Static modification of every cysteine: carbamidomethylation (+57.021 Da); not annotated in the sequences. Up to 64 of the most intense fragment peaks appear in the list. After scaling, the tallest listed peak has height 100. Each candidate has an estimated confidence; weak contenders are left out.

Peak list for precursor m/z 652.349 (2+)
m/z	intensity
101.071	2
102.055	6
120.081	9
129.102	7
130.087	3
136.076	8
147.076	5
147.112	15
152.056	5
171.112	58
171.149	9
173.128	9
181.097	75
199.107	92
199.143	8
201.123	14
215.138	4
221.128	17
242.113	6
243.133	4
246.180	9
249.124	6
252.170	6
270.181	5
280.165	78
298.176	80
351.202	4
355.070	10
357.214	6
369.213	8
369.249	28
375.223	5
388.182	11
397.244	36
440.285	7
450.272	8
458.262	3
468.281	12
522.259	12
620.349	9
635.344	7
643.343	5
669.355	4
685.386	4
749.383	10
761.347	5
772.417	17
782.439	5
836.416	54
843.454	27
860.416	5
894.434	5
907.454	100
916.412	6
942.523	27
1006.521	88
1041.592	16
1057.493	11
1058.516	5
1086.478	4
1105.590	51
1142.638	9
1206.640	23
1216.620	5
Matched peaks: {"y1": 147.112, "y2": 246.180, "y3": 375.223, "y4": 522.259, "y5": 635.344, "y6": 749.383, "y7": 836.416, "y8": 907.454, "y9": 1006.521, "y10": 1105.590, "y11": 1206.640, "b2": 199.107, "b3": 298.176, "b4": 397.244, "b5": 468.281, "b7": 669.355, "b8": 782.439, "b10": 1058.516, "y1-H2O": 129.102, "y1-NH3": 130.087, "y3-H2O": 357.214, "y4-CH4SO": 458.262, "y6-CH4SO": 685.386, "y7-CH4SO": 772.417, "y8-CH4SO": 843.454, "y9-CH4SO": 942.523, "y10-CH4SO": 1041.592, "y11-CH4SO": 1142.638, "b2-H2O": 181.097, "b3-H2O": 280.165, "b5-H2O": 450.272, "a2": 171.112, "a3": 270.181, "a4": 369.249, "a5": 440.285, "precursor-CH4SO++": 620.349, "precursor-H2O++": 643.343, "VV-CO internal": 171.149, "TV-CO internal": 173.128, "VV internal": 199.143, "TV internal": 201.123, "Imm-E": 102.055}
Assignment: PTVVASNIM(ox)EVK, 0.99
Elemental formula: C56H98N14O19S | Monoisotopic mass: 1302.6853 Da | Bonds covered: 11 of 11 | Protein match: 6-phosphofructo-2-kinase/fructose-2,6-bisphosphatase 3 (PFKFB3, Q16875) | Protein positions: 158-169 | Observed mass: 1302.683 Da

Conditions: Biological source: Homo sapiens. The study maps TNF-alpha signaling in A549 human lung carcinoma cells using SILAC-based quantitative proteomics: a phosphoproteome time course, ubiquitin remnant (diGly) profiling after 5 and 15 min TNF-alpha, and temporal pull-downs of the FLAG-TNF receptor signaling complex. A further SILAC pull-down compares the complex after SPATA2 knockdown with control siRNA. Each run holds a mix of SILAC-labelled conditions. Sample details: strain: A549; material: cells; treatment: TNF-alpha; extract: FLAG-TNF receptor complex pull-down, in-gel digestion; method: SILAC labelling; fraction: 5. Which fragmentation method? HCD.